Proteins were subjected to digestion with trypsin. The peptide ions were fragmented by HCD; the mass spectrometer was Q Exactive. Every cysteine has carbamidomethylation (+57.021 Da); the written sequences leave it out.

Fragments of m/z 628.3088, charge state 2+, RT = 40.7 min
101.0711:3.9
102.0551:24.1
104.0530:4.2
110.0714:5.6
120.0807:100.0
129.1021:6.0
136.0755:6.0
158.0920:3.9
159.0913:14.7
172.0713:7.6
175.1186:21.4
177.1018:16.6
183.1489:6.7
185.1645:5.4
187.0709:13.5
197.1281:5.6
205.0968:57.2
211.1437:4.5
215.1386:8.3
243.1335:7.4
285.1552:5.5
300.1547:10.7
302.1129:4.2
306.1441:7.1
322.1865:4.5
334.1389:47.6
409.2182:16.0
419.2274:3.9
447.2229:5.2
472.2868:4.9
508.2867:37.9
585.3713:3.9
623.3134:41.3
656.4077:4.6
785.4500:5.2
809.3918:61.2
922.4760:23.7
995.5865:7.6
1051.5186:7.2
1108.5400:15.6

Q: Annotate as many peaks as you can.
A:
175.1186  y1
322.1865  y2
409.2182  y3
508.2867  y4
623.3134  y5
809.3918  y6
922.4760  y7
1051.5186  y8
1108.5400  y9
205.0968  b2
334.1389  b3
447.2229  b4
158.0920  y1-NH3
177.1018  a2
306.1441  a3
419.2274  a4
187.0709  int GE
215.1386  int EL-CO
243.1335  int EL
300.1547  int GEL
302.1129  int WD
102.0551  imm(E)
120.0807  imm(F)
159.0913  imm(W)

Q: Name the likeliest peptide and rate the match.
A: FGELWDVSFR, probability 99%

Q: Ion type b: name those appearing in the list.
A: b2, b3 and b4.

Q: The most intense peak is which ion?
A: What appears at m/z 120.0807 is imm(F), namely the immonium ion of phenylalanine.

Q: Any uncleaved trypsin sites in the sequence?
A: There are none.

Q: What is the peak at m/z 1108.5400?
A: The annotation at m/z 1108.5400 is y9, which stands for the last 9 residues (GELWDVSFR), charge 1+.